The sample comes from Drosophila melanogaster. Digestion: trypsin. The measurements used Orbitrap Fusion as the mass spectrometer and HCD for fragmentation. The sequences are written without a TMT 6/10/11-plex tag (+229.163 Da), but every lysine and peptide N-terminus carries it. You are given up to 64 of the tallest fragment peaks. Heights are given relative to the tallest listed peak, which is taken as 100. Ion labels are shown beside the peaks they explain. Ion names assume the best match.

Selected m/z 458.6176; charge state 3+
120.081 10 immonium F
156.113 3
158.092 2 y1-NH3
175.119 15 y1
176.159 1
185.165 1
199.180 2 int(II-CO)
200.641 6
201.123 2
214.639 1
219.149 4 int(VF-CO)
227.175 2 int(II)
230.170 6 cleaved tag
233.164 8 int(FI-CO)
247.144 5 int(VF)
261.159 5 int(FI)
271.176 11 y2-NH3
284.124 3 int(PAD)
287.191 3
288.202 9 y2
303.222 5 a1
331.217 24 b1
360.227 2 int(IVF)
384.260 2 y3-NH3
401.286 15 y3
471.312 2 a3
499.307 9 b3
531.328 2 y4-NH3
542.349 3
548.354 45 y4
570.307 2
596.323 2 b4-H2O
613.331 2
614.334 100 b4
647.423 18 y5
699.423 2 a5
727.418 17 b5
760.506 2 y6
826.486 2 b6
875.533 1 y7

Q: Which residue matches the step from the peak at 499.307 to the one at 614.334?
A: Spacing 115.027 -> aspartate (D), residue mass 115.027.

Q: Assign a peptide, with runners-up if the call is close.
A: TPADIVFIIR
Posterior probability: 0.99
Runners-up: none

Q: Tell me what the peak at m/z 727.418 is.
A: That's b5 at m/z 727.418, in other words the first 5 residues (TPADI), charge 1+.